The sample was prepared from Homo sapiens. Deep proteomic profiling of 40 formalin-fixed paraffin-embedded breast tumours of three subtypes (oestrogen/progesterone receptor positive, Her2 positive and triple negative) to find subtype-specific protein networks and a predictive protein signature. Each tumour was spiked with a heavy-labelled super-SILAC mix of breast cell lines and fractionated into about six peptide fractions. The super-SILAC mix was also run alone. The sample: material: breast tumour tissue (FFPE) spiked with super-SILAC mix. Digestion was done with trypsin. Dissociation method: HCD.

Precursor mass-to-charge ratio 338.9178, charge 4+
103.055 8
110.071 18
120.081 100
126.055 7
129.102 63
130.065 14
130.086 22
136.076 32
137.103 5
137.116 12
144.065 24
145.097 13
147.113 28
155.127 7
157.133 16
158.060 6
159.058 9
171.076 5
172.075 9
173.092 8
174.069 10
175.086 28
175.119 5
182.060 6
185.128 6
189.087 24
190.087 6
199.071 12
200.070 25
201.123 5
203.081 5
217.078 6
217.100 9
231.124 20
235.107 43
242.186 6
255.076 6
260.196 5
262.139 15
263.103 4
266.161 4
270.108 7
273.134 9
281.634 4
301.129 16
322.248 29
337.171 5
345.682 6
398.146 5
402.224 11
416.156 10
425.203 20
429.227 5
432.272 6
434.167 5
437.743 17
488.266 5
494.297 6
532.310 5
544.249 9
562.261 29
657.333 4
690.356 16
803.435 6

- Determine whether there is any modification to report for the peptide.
  No.

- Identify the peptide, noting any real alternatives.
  {"DFDTALKHYDK": "99%"}

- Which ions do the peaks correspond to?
  110.071: H immonium; 120.081: F immonium; 129.102: y1-H2O+; 130.086: y1-NH3+; 136.076: Y immonium; 145.097: int TA-CO; 147.113: y1+; 157.133: int AL-CO; 173.092: int TA; 185.128: int AL; 235.107: a2+; 242.186: int LK; 262.139: y2+; 263.103: b2+; 266.161: int KH; 273.134: int HY-CO; 281.634: y4++; 301.129: int HY; 337.171: y5-NH3++; 345.682: y5++; 402.224: y6++; 416.156: int HYD; 425.203: y3+; 429.227: y7-NH3++; 437.743: y7++; 488.266: y8++; 544.249: y4-H2O+; 562.261: y4+; 690.356: y5+; 803.435: y6+

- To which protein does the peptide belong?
  Stress-induced-phosphoprotein 1 (STIP1, P31948), residues 240 to 250.

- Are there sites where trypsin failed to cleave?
  missed=1; after K7.

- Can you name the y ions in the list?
  y1, y2, y3, y4, y5, y6, y7 and y8.

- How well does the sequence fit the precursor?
  The calculated m/z is 338.9175, so the error is +0.9 ppm.